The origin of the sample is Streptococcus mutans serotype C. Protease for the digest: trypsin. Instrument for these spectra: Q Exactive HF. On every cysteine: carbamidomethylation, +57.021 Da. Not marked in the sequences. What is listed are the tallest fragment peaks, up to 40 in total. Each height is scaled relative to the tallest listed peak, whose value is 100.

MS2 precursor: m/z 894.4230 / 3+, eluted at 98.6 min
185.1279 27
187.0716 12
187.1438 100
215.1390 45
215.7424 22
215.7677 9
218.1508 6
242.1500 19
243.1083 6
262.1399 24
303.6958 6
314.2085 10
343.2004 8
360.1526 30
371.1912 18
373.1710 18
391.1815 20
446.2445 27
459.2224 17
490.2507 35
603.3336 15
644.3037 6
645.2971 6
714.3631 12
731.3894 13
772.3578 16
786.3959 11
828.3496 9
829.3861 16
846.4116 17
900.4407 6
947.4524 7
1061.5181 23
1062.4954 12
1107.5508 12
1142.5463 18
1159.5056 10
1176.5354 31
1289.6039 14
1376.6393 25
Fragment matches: y4 at 490.2507 | y10 at 1176.5354 | internal PFD at 360.1526 | b2 at 185.1279 | y12 at 1376.6393 | y2 at 262.1399 | y9 at 1061.5181 | y3 at 391.1815 | b3 at 242.1500 | b4 at 371.1912 | y3-H2O at 373.1710 | b11 at 1142.5463 | internal PFDV at 459.2224 | y7 at 846.4116 | y7-NH3 at 829.3861 | y5 at 603.3336 | y11 at 1289.6039 | y6 at 731.3894 | internal GE at 187.0716 | y6-NH3 at 714.3631 | y10-NH3 at 1159.5056 | y8 at 947.4524 | b9 at 900.4407 | internal PFDVAN at 644.3037 | internal NQ at 243.1083
Top hit: AIGEPFDVANQYSLDNTDQIVEDK - secure
PTMs: none
Molecular formula: C116H177N29O44
Precursor error: -1.2 ppm
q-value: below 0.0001
From protein: ABC transporter ATP-binding protein (rgpDc, O82876)
Taxon: Streptococcus mutans
Observed mass: 2680.247 Da
Order taken from the database: A1-I2, P5-A9, N10-Q11, D23-K24